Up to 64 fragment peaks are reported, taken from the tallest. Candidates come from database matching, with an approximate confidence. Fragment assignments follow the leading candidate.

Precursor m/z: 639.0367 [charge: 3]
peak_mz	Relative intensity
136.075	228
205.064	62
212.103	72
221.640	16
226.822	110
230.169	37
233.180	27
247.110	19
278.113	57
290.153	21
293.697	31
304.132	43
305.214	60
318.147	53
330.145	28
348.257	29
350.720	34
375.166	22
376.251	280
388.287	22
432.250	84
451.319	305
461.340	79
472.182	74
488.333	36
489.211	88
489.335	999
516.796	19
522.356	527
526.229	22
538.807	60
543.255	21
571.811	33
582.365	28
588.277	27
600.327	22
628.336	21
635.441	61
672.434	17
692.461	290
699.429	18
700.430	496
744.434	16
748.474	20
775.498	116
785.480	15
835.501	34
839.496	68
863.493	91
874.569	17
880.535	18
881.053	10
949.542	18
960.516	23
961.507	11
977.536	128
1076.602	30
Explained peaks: 451.319 y1+ +K(+304.21); 522.356 y2+ +A; 635.441 y3+ +L; 692.461 y4+ +G; 839.496 y5+ +M(+15.99); 376.251 b1+ +(+304.21)-A; 489.335 b2+ +I; 700.430 b4+ +PN; 863.493 b5+ +Y; 977.536 b6+ +N; 1076.602 b7+ +V; 775.498 y5-CH4SO+; 874.569 y6-CH4SO+; 960.516 b6-NH3+; 348.257 a1+; 461.340 a2+; 672.434 a4+; 835.501 a5+; 949.542 a6+; 205.064 int. M(+15.99)G; 212.103 int. PN; 247.110 int. VM(+15.99); 278.113 int. NY; 304.132 int. VM(+15.99)G; 318.147 int. M(+15.99)GL; 375.166 int. PNY; 489.211 int. PNYN; 588.277 int. PNYNV; 136.075 imm Y; 305.214 whole tag
Best match: (+304.21)-AIPNYNVM(+15.99)GLAK(+304.21)
Assignment confidence: high, 99%
Modifications: a TMTpro tag on the N-terminus, oxidation on M8 and a TMTpro tag on K12 | Molecular formula: C74[13C]14H145N17[15N]4O23S | Matched intensity: 84% | Stretches of unproven order: P3-N4

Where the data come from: Digestion was done with trypsin. The instrument was Orbitrap Fusion Lumos.